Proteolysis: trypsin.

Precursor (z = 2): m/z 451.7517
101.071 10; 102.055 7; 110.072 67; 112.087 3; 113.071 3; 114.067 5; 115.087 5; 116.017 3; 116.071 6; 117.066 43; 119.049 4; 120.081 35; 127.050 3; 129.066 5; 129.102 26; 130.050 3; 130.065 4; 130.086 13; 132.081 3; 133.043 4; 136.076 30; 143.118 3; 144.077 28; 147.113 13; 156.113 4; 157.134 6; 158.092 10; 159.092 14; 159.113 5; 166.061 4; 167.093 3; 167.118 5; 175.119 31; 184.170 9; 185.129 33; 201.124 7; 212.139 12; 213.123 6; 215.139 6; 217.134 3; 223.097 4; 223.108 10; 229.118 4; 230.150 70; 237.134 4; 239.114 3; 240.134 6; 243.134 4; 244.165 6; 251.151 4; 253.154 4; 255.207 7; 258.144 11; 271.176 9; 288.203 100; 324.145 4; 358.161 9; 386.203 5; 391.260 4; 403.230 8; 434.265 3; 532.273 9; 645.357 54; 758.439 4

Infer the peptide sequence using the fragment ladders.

Charge 2+ and m/z 451.7517 put the neutral mass of the precursor at 901.489 Da.

y ions in order from the C-terminus, measured from water plus a proton (19.018):
y1 175.119: +156.101 = R
y2 288.203: +113.084 = L/I
y3 403.230: +115.027 = D
y4 532.273: +129.043 = E
y5 645.357: +113.084 = L/I
The whole peptide (MH+) lies 257.14 above the last y ion, matching maybe E + K, or R + T; order not shown

Combined: <gap 257.14>LEDLR. These steps give only the mass of each gap. L is written for L/I.

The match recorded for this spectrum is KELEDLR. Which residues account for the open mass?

KE weighs 257.138, for the gap of 257.14.
The whole peptide comes to 901.487 Da, against 901.489 measured.

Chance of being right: 99%
Labelled peaks: 175.119: y1; 288.203: y2; 403.230: y3; 532.273: y4; 645.357: y5; 258.144: b2; 158.092: y1-NH3; 271.176: y2-NH3; 386.203: y3-NH3; 240.134: b2-H2O; 230.150: a2; 358.161: internal LED; 102.055: immonium E; 112.087: immonium R-NH3